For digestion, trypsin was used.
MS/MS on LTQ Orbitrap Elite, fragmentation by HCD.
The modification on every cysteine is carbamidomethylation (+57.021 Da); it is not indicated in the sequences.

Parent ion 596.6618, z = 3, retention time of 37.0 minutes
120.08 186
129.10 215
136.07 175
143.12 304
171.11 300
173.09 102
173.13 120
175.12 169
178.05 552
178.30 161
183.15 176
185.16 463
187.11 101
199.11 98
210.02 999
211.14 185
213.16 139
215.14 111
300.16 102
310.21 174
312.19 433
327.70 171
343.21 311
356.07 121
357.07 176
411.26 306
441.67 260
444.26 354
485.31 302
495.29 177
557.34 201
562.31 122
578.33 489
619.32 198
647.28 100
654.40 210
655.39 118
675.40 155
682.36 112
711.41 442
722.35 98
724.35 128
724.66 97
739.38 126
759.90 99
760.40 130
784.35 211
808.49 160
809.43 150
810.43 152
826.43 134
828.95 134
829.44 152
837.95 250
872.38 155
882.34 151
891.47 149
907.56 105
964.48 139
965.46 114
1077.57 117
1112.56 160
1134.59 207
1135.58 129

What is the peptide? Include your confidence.
* LGVGVHLGQTDGPLTPAR | 99%

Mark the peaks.
- 143.12: a_2
- 171.11: b_2
- 175.12: y_1
- 312.19: internal PLT
- 327.70: y_6^2
- 343.21: y_3
- 444.26: y_4
- 557.34: y_5
- 654.40: y_6
- 711.41: y_7
- 759.90: y_15^2
- 809.43: y_16^2
- 826.43: y_8
- 828.95: y_17-H2O^2
- 829.44: y_17-NH3^2
- 837.95: y_17^2
- 1077.57: b_11
- 1112.56: y_11
- 1134.59: b_12

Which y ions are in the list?
y1, y3, y4, y5, y6, y7, y8, y11, y15, y16 and y17.